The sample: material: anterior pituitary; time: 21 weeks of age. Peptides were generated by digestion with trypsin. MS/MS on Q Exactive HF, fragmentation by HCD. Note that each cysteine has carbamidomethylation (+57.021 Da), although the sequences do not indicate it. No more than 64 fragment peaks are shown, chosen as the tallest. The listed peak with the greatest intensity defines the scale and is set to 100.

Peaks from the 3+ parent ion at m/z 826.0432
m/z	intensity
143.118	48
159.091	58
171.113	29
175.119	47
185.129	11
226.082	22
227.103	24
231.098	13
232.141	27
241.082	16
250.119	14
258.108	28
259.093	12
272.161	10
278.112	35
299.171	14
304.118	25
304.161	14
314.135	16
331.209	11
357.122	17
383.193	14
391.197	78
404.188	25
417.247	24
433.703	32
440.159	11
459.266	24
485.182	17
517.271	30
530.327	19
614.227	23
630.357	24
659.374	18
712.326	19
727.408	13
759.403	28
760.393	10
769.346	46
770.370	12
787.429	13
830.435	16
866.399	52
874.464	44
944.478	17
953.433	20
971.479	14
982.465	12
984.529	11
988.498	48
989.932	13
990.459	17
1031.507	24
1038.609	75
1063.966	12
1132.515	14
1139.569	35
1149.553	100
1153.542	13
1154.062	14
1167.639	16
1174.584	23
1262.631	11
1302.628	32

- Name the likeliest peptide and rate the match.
  LGQMEEELEEEQSNAELLNDR (firm)

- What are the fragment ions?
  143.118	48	a2
159.091	58	unknown
171.113	29	b2
175.119	47	y1
185.129	11	unknown
226.082	22	unknown
227.103	24	unknown
231.098	13	unknown
232.141	27	unknown
241.082	16	unknown
250.119	14	unknown
258.108	28	unknown
259.093	12	unknown
272.161	10	unknown
278.112	35	unknown
299.171	14	b3
304.118	25	unknown
304.161	14	unknown
314.135	16	unknown
331.209	11	unknown
357.122	17	unknown
383.193	14	unknown
391.197	78	unknown
404.188	25	y3
417.247	24	unknown
433.703	32	unknown
440.159	11	unknown
459.266	24	unknown
485.182	17	unknown
517.271	30	y4
530.327	19	unknown
614.227	23	unknown
630.357	24	y5
659.374	18	unknown
712.326	19	unknown
727.408	13	unknown
759.403	28	y6
760.393	10	unknown
769.346	46	unknown
770.370	12	unknown
787.429	13	unknown
830.435	16	y7
866.399	52	unknown
874.464	44	unknown
944.478	17	y8
953.433	20	unknown
971.479	14	unknown
982.465	12	unknown
984.529	11	unknown
988.498	48	unknown
989.932	13	unknown
990.459	17	unknown
1031.507	24	y9
1038.609	75	unknown
1063.966	12	unknown
1132.515	14	unknown
1139.569	35	unknown
1149.553	100	unknown
1153.542	13	unknown
1154.062	14	unknown
1167.639	16	unknown
1174.584	23	unknown
1262.631	11	unknown
1302.628	32	unknown
Looks chimeric with: EAEEEFWHGQHPQPYIFPESPGGTSYER/4 at m/z 826.87, with 304.161 is y2 | 712.326 is y6 | 769.346 is y7 | 866.399 is y8 | 953.433 is y9